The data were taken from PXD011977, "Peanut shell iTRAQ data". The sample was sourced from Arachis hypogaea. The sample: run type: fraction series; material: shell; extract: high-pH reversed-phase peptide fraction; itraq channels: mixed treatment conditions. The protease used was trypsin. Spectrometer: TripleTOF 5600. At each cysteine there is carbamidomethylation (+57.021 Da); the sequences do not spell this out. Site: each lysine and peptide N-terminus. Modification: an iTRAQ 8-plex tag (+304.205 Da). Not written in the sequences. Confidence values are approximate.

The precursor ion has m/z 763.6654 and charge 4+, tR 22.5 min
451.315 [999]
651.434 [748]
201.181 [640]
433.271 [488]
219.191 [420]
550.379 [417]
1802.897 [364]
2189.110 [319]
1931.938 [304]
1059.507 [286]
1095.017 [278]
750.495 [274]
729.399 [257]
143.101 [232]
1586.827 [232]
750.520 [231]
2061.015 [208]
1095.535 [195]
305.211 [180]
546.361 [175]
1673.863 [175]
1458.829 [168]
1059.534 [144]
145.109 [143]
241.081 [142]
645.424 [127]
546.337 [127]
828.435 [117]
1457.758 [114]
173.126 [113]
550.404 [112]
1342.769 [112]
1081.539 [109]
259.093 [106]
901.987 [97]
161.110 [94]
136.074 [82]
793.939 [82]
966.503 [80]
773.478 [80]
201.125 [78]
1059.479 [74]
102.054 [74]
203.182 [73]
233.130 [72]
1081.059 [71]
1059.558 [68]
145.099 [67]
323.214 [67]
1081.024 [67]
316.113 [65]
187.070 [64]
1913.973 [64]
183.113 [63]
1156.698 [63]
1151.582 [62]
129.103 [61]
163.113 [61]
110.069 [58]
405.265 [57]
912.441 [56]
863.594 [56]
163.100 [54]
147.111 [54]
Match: QIVQNLRGEN(deam)ESEEQ(deam)GAIVTVK
Conf.: 0.95
Mods: deamidation on N10 and deamidation on Q15 | Monoisotopic mass: 3050.6345 Da | Precursor error: -0.7 ppm | Matched intensity: 60% | Backbone bonds with an ion: 18 of 21 | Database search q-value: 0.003 | Precursor neutral mass: 3050.632 Da | Residues the ladder does not order: N5-R7, G8-E9
Peak identities: 102.05 [imm(E)] | 187.07 [internal-GE] | 241.08 [internal-EE-H2O] | 259.09 [internal-EE] | 305.21 [cleaved tag] | 316.11 [internal-EQ(deam)G] | 433.27 [b1] | 451.32 [y1] | 546.36 [b2] | 550.38 [y2] | 645.42 [b3] | 651.43 [y3] | 729.40 [b10²⁺] | 750.50 [y4] | 773.48 [b4] | 793.94 [b11²⁺] | 828.44 [b12-H2O²⁺] | 863.59 [y5] | 966.50 [b14²⁺] | 1059.51 [b16²⁺] | 1095.02 [b17²⁺] | 1151.58 [b18²⁺] | 1156.70 [b7] | 1342.77 [b9] | 1586.83 [b11] | 1673.86 [b12] | 1802.90 [b13] | 1913.97 [b14-H2O] | 1931.94 [b14] | 2061.02 [b15]